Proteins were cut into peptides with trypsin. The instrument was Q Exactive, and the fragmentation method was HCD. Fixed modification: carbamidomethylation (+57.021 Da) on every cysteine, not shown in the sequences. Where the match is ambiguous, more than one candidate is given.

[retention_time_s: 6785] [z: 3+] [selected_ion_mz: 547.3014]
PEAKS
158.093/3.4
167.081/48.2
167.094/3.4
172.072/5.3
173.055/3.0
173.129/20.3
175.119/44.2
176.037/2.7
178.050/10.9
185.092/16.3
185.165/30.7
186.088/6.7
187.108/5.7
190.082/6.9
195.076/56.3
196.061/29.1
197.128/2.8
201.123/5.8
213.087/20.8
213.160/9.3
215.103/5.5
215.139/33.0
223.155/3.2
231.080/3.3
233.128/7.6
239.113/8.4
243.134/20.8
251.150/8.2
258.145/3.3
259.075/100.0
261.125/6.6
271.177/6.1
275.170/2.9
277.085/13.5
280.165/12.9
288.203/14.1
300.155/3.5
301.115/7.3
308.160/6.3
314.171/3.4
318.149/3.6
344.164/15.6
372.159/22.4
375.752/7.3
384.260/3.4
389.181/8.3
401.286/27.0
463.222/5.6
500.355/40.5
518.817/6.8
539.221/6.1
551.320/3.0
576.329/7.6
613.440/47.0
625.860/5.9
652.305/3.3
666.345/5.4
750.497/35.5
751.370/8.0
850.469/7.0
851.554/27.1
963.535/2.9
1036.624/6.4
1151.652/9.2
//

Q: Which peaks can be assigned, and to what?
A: y1-17 158.093, int(DG) 173.055, y1 175.119, int(LV-28) 185.165, int(GQ) 186.088, int(VD-28) 187.108, b2-64 213.087, int(LV) 213.160, int(VD) 215.103, int(HL-28) 223.155, int(TH) 239.113, int(HL) 251.150, b2-18 259.075, int(M(+15.99)L) 261.125, y2-17 271.177, b2 277.085, y2 288.203, int(DGQ) 301.115, b3-18 372.159, y6^2 375.752, y3-17 384.260, y3 401.286, y4 500.355, y9^2 518.817, y10^2 576.329, y5 613.440, y11^2 625.860, y6 750.497, y7 851.554, y9 1036.624, y10 1151.652

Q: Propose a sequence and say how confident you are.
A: EM(+15.99)LVDGQTHLVLIR [firm]

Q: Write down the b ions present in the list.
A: b2.

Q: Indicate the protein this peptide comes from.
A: Arf-GAP with GTPase, ANK repeat and PH domain-containing protein 2 (Agap2, Q3UHD9), residues 439 to 452.

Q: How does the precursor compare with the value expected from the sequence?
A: We calculate m/z 547.2994, so the error is +3.7 ppm.

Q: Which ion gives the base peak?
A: m/z: 259.075 | Ion: b2-18 | Description: the first 2 residues (EM), charge 1+ after loss of water